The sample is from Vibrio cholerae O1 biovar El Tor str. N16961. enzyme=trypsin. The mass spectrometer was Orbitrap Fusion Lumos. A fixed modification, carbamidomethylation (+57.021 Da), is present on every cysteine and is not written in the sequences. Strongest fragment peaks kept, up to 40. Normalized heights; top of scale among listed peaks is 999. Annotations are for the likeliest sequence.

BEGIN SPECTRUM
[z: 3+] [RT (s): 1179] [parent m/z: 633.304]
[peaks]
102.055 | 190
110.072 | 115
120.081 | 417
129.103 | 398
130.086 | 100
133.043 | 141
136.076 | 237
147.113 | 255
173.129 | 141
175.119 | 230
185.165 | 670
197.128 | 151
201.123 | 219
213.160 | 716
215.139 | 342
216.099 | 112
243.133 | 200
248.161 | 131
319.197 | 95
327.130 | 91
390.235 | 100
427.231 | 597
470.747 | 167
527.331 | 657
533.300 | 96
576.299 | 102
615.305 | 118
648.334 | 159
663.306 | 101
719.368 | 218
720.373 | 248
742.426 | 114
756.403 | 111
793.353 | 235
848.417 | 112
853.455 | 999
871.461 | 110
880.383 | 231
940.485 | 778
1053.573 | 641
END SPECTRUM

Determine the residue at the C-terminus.
Lysine, K.

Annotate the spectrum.
102.055 → a1
120.081 → immonium F
129.103 → y1-H2O
130.086 → y1-NH3
133.043 → immonium C(cam)
147.113 → y1
215.139 → a2
243.133 → b2
248.161 → y2
319.197 → y3
390.235 → y4
576.299 → y6
615.305 → y7-H2O
793.353 → y8
871.461 → b7-H2O
880.383 → y9

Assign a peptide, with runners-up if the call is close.
1) ELLKEFEESCGGEAATK (highly likely)
Further peaks fit a co-eluting peptide: LVISPNDPAALR (2+, m/z 633.36): y1 175.119, b2 213.160, y5 527.331, y7 756.403, y8 853.455, y9 940.485, y10 1053.573